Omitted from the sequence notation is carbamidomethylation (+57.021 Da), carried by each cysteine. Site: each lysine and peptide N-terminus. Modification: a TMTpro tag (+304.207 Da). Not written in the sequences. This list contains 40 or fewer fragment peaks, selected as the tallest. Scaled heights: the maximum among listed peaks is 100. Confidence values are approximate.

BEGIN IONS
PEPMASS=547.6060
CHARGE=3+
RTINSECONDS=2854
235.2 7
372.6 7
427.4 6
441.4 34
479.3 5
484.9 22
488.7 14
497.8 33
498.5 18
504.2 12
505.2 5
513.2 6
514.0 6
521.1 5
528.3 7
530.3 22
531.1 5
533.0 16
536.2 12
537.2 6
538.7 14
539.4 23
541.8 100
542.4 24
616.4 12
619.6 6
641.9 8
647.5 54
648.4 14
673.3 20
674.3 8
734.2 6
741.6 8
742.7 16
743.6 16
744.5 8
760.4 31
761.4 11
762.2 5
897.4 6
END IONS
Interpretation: SSPAPHSGPCPSR
P(correct): 0.99
Mods: only the fixed ones
Precursor mass error: -6.1 ppm
Share of listed intensity explained: 58%
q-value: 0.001
Protein: Proline-rich protein 5 (PRR5, P85299)
Protein's organism: Homo sapiens
Precursor neutral mass: 1639.796 Da
Order not shown by the fragments: S1-S2, P3-A4, P9-C10, P11-S12
Peak identities: parent-H2O^3 541.8 | b4 647.5 | b6^2 441.4 | y9^2 497.8 | y7 760.4 | b7^2 484.9 | y6 673.3 | b4 iso1 648.4 | y5 616.4 | y7 iso1 761.4 | y6 iso1 674.3 | b10^2 641.9 | b12^2 734.2 | y8 897.4 | b8^2 513.2 | b2 479.3

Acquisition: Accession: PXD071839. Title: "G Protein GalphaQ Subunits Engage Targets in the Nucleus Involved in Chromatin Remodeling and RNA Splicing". Taxon: Homo sapiens. Sample conditions: strain: HEK293A; material: cells; extract: streptavidin pulldown of biotinylated proteins; multiplexed conditions: Galphaq(Q209L)-TurboID, Galphaq(wild type)-TurboID, TurboID-CaaX control. Proteolytic enzyme: trypsin. Recorded with CID fragmentation (instrument: Orbitrap Fusion). Expect fragment mass errors of up to 0.5 m/z.